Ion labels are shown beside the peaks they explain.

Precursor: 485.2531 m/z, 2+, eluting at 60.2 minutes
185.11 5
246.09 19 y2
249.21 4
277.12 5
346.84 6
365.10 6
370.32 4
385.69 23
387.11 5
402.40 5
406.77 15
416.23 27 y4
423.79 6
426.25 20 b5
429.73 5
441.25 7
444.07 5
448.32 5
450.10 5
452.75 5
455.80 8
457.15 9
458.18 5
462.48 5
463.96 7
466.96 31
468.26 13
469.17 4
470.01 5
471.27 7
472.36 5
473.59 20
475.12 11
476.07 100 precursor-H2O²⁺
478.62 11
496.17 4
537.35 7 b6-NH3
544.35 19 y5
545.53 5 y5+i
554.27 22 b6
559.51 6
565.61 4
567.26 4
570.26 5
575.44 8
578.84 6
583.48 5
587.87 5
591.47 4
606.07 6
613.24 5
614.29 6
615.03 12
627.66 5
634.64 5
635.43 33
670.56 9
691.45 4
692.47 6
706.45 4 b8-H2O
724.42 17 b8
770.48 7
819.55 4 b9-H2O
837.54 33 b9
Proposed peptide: GDGPVQGIIN
ID confidence: weak
Neutral mass: 968.492 Da

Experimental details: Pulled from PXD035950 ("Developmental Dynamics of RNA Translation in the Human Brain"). The sample derives from Homo sapiens. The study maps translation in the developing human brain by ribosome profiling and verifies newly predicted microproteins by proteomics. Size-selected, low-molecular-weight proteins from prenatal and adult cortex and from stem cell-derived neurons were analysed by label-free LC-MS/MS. Recorded for this sample: material: neurons. The peptides come from proteins digested with trypsin. Acquisition details: instrument LTQ Orbitrap Velos, fragmentation CID. Fragment tolerance: 0.5 m/z.